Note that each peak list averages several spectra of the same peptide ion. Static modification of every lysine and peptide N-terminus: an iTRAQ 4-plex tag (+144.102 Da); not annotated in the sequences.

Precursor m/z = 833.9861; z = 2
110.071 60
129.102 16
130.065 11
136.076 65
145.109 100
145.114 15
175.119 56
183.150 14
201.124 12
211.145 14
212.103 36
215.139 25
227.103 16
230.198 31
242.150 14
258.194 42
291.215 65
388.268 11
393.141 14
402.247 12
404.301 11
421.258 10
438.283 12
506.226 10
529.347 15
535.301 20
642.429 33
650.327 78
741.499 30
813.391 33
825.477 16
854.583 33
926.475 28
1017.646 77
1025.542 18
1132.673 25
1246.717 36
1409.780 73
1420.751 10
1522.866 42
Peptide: IYNDYLVLQLIR
Certainty: 99%
Calculated mass: 1665.9576 Da; Share of listed intensity explained: 69%; Backbone bonds with an ion: 9 of 11
Fragment ions: 145.109 [tag ion], 650.327 [b4], 1017.646 [y8], 1409.780 [y11], 136.076 [Imm-Y], 175.119 [y1], 258.194 [b1], 1246.717 [y10], 642.429 [y5], 854.583 [y7], 813.391 [b5], 230.198 [a1], 741.499 [y6], 926.475 [b6], 1132.673 [y9], 535.301 [b3], 1025.542 [b7], 825.477 [p-NH3++], 529.347 [y4], 242.150 [int LQ], 393.141 [int YND], 421.258 [b2], 506.226 [int NDYL]

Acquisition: This sample is of Plasmodium falciparum origin. Which fragmentation method? HCD.